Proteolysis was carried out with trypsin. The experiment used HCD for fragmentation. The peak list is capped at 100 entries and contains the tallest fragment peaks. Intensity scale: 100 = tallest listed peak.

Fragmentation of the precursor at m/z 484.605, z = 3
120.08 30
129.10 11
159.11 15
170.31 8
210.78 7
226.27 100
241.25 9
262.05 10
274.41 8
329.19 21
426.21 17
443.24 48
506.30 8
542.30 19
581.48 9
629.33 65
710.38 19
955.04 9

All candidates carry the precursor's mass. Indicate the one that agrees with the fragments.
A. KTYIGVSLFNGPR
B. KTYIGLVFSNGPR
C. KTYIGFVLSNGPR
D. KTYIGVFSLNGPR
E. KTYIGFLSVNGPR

The peptide is KTYIGFLSVNGPR (E). Matched fragment ions of the b and y series: 3 for A, 3 for B, 4 for C, 3 for D and 6 for E.

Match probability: 99%
Explained peaks:
* 629.33 = y6
* 443.24 = y4
* 120.08 = imm F
* 329.19 = y3
* 542.30 = y5
* 710.38 = b6
* 426.21 = y4-NH3
* 506.30 = b4